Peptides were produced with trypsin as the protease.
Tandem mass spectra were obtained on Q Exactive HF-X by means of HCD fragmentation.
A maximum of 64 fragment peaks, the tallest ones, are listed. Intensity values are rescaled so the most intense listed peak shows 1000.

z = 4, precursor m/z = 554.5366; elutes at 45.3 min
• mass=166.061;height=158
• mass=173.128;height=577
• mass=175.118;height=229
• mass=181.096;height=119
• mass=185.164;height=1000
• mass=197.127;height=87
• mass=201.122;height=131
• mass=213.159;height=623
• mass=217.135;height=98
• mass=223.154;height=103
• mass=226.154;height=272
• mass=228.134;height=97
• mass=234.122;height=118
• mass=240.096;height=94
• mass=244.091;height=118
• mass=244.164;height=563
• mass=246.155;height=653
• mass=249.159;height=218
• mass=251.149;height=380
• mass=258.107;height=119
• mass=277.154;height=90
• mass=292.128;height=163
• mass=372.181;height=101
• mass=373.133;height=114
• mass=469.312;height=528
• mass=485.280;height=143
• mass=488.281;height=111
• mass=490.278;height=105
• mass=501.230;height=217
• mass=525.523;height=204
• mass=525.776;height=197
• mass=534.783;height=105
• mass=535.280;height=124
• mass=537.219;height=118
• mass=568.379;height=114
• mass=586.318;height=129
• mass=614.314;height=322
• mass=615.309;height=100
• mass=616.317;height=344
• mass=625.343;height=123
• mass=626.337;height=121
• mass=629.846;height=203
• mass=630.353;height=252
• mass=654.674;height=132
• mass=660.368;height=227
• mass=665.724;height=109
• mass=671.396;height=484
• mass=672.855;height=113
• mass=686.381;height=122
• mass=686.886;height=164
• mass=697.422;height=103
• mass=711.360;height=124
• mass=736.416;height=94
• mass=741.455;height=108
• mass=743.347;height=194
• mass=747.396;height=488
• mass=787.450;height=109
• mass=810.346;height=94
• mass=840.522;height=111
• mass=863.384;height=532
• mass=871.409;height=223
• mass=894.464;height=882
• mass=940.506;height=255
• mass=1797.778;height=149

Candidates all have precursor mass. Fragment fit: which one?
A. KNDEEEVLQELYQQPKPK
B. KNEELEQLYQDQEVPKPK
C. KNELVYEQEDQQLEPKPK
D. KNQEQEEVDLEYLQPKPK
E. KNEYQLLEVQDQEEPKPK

KNEELEQLYQDQEVPKPK, candidate B.

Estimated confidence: 0.99
Identified fragments: {"244.164": "y2", "469.312": "y4", "616.317": "y10++", "614.314": "b5", "226.154": "y2-H2O", "940.506": "y8", "871.409": "b7", "501.230": "b4", "525.776": "y9-H2O++", "743.347": "b6", "586.318": "a5", "535.280": "y9++ iso1", "568.379": "y5", "373.133": "internal NEE", "672.855": "y11++", "534.783": "y9++", "697.422": "y6", "372.181": "b3", "615.309": "y15+++"}